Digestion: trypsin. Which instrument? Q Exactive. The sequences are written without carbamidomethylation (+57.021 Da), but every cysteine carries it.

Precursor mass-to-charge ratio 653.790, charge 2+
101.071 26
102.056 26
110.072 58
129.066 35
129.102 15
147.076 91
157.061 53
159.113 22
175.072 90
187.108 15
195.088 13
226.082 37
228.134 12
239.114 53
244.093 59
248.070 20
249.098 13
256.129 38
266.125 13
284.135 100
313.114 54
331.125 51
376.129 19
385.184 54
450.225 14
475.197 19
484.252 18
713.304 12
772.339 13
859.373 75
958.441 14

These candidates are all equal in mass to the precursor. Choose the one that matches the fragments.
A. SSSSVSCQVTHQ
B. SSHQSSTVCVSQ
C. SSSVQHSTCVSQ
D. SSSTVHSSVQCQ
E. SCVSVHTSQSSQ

Final answer: A, SSSSVSCQVTHQ.

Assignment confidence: 99%
Assignments:
  284.135 y2
  147.076 y1
  175.072 b2
  859.373 y7
  244.093 b3-18
  110.072 immonium H
  385.184 y3
  239.114 int. TH
  157.061 b2-18
  331.125 b4-18
  129.066 y1-18
  101.071 immonium Q
  159.113 int. SV-28
  248.070 int. SC
  475.197 int. VSCQ
  376.129 int. SCQ
  484.252 y4
  187.108 int. SV
  958.441 y8
  266.125 y2-18
  772.339 y6
  228.134 int. QV